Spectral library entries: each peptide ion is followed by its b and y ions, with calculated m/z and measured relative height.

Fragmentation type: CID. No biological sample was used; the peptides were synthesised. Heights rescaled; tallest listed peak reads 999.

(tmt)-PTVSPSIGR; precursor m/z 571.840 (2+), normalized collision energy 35
175.119 / 160 = y1
216.632 / 20 = y4(2+)
232.140 / 40 = y2
327.223 / 20 = b1
345.224 / 110 = y3
428.271 / 360 = b2
432.257 / 50 = y4
527.339 / 649 = b3
529.309 / 460 = y5
614.371 / 999 = b4
616.341 / 889 = y6
711.424 / 20 = b5
715.410 / 400 = y7
798.456 / 719 = b6
816.457 / 360 = y8
911.540 / 619 = b7
968.561 / 609 = b8

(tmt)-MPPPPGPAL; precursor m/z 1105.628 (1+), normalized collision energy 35
454.266 / 40 = y5
551.319 / 410 = y6
648.372 / 130 = y7
745.424 / 999 = y8
806.443 / 20 = b6
974.533 / 40 = b8

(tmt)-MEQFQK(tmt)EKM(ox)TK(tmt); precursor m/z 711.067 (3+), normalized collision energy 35
376.276 / 160 = y1
477.323 / 310 = y2
624.359 / 480 = y3
625.852 / 460 = b6(2+)
683.910 / 20 = y7(2+)
690.373 / 559 = b7(2+)
752.454 / 20 = y4
754.421 / 999 = b8(2+)
827.938 / 300 = b9(2+)
878.462 / 130 = b10(2+)
881.496 / 10 = y5
893.439 / 10 = b5
1238.754 / 10 = y6
1379.739 / 20 = b7
1507.834 / 10 = b8

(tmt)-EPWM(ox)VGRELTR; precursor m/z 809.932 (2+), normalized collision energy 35
276.167 / 17 = y2
359.213 / 372 = b1
389.251 / 152 = y3
415.746 / 17 = y7(2+)
489.263 / 17 = y8(2+)
518.293 / 68 = y4
615.811 / 51 = b8(2+)
630.830 / 999 = y10(2+)
642.345 / 34 = b3
672.353 / 68 = b9(2+)
674.394 / 51 = y5
722.876 / 152 = b10(2+)
731.416 / 813 = y6
789.380 / 203 = b4
830.484 / 34 = y7
888.449 / 17 = b5
945.470 / 17 = b6
977.520 / 17 = y8
1101.571 / 51 = b7
1230.614 / 135 = b8
1260.652 / 186 = y10
1343.698 / 17 = b9
1444.746 / 119 = b10

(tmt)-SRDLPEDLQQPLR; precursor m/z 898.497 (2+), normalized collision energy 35
317.202 / 10 = b1
385.256 / 30 = y3
473.303 / 50 = b2
513.314 / 10 = y4
521.772 / 40 = b7(2+)
588.330 / 180 = b3
641.373 / 20 = y5
642.343 / 20 = b9(2+)
701.414 / 50 = b4
706.373 / 60 = b10(2+)
740.399 / 10 = y12(2+)
754.457 / 999 = y6
811.441 / 40 = b12(2+)
869.484 / 130 = y7
927.510 / 100 = b6
1042.537 / 819 = b7
1095.579 / 110 = y9
1155.621 / 10 = b8
1208.663 / 280 = y10
1283.679 / 30 = b9
1323.690 / 70 = y11
1411.738 / 50 = b10
1621.875 / 30 = b12

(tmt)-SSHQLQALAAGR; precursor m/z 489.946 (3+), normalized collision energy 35
175.119 / 60 = y1
232.140 / 30 = y2
244.153 / 10 = y5(2+)
271.150 / 40 = b3(2+)
279.672 / 150 = y6(2+)
303.178 / 100 = y3
335.180 / 999 = b4(2+)
343.701 / 40 = y7(2+)
374.215 / 240 = y4
391.722 / 609 = b5(2+)
400.243 / 130 = y8(2+)
404.234 / 100 = b2
455.751 / 749 = b6(2+)
464.272 / 100 = y9(2+)
487.299 / 20 = y5
532.802 / 40 = y10(2+)
541.293 / 310 = b3
547.811 / 180 = b8(2+)
558.336 / 450 = y6
576.318 / 10 = y11(2+)
583.330 / 130 = b9(2+)
618.849 / 30 = b10(2+)
647.359 / 60 = b11(2+)
669.352 / 110 = b4
686.394 / 460 = y7
782.436 / 50 = b5
799.478 / 250 = y8
910.494 / 10 = b6
927.537 / 20 = y9

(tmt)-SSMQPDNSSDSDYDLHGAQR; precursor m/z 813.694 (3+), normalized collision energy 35
284.651 / 80 = y5(2+)
303.178 / 40 = y2
317.202 / 30 = b1
341.193 / 90 = y6(2+)
374.215 / 60 = y3
398.707 / 20 = y7(2+)
404.234 / 40 = b2
431.236 / 509 = y4
480.238 / 240 = y8(2+)
535.275 / 160 = b3
537.752 / 50 = y9(2+)
568.295 / 380 = y5
581.268 / 310 = y10(2+)
638.781 / 50 = y11(2+)
663.333 / 999 = b4
681.379 / 180 = y6
682.297 / 130 = y12(2+)
725.813 / 70 = y13(2+)
760.386 / 230 = b5
782.835 / 969 = y14(2+)
796.406 / 410 = y7
875.413 / 300 = b6
888.875 / 230 = y16(2+)
952.904 / 10 = y17(2+)
959.469 / 140 = y8
989.456 / 130 = b7
1004.923 / 290 = b16(2+)
1018.424 / 10 = y18(2+)
1033.434 / 70 = b17(2+)
1068.953 / 90 = b18(2+)
1074.496 / 80 = y9
1076.488 / 90 = b8
1132.982 / 120 = b19(2+)
1161.528 / 110 = y10
1163.520 / 60 = b9
1276.555 / 60 = y11
1278.547 / 160 = b10
1363.587 / 80 = y12
1365.579 / 30 = b11
1450.619 / 30 = y13
1480.606 / 80 = b12
1643.669 / 10 = b13
1758.696 / 60 = b14
1871.780 / 50 = b15

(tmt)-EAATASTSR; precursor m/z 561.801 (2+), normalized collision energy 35
175.119 / 260 = y1
262.151 / 80 = y2
311.661 / 60 = y6(2+)
347.180 / 30 = y7(2+)
359.213 / 609 = b1
363.199 / 120 = y3
382.698 / 10 = y8(2+)
430.250 / 390 = b2
450.231 / 160 = y4
501.287 / 280 = b3
521.268 / 400 = y5
602.335 / 460 = b4
622.315 / 140 = y6
673.372 / 470 = b5
693.353 / 539 = y7
760.404 / 480 = b6
764.390 / 999 = y8
861.452 / 340 = b7
948.484 / 440 = b8

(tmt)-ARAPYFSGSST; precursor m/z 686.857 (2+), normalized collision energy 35
207.098 / 10 = y2
294.130 / 10 = y3
301.207 / 50 = b1
351.151 / 10 = y4
394.734 / 40 = b5(2+)
438.183 / 50 = y5
457.308 / 130 = b2
468.269 / 220 = b6(2+)
511.785 / 170 = b7(2+)
528.346 / 120 = b3
536.757 / 20 = y10(2+)
540.295 / 370 = b8(2+)
583.811 / 440 = b9(2+)
585.251 / 70 = y6
625.398 / 80 = b4
627.327 / 999 = b10(2+)
748.315 / 10 = y7
788.462 / 110 = b5
845.368 / 110 = y8
916.405 / 40 = y9
935.530 / 210 = b6
1022.562 / 80 = b7
1072.506 / 30 = y10
1079.583 / 80 = b8
1166.616 / 80 = b9
1253.648 / 10 = b10

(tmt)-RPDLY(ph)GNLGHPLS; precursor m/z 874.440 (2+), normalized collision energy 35
316.187 / 60 = y3
386.271 / 170 = b1
453.246 / 10 = y4
510.267 / 20 = y5
563.268 / 30 = b7(2+)
598.351 / 240 = b3
619.810 / 80 = b8(2+)
623.351 / 20 = y6
633.282 / 10 = y11(2+)
648.321 / 110 = b9(2+)
711.435 / 60 = b4
716.850 / 999 = b10(2+)
737.394 / 20 = y7
765.377 / 100 = b11(2+)
794.416 / 70 = y8
821.919 / 629 = b12(2+)
954.465 / 30 = b5
1011.486 / 20 = b6
1037.445 / 20 = y9
1125.529 / 40 = b7
1150.529 / 160 = y10
1238.613 / 100 = b8
1265.556 / 20 = y11
1295.635 / 150 = b9
1362.609 / 210 = y12
1432.694 / 200 = b10

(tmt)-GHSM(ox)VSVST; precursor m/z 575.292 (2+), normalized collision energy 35
207.098 / 51 = y2
329.663 / 128 = b4(2+)
379.197 / 589 = b5(2+)
393.198 / 26 = y4
422.713 / 359 = b6(2+)
424.251 / 77 = b2
472.247 / 640 = b7(2+)
492.266 / 51 = y5
511.283 / 51 = b3
515.763 / 999 = b8(2+)
658.318 / 102 = b4
757.386 / 230 = b5
844.418 / 128 = b6
943.487 / 205 = b7

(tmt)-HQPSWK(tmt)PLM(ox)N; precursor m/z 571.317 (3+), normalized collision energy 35
248.147 / 40 = b2(2+)
280.096 / 20 = y2
340.190 / 20 = b4(2+)
367.229 / 20 = b1
424.249 / 30 = y5(2+)
433.230 / 20 = b5(2+)
490.233 / 280 = y4
495.288 / 50 = b2
517.289 / 40 = y6(2+)
560.805 / 20 = y7(2+)
609.331 / 30 = y8(2+)
611.858 / 999 = b6(2+)
673.360 / 20 = y9(2+)
679.372 / 40 = b4
716.927 / 110 = b8(2+)
790.445 / 30 = b9(2+)
847.491 / 20 = y5
865.452 / 10 = b5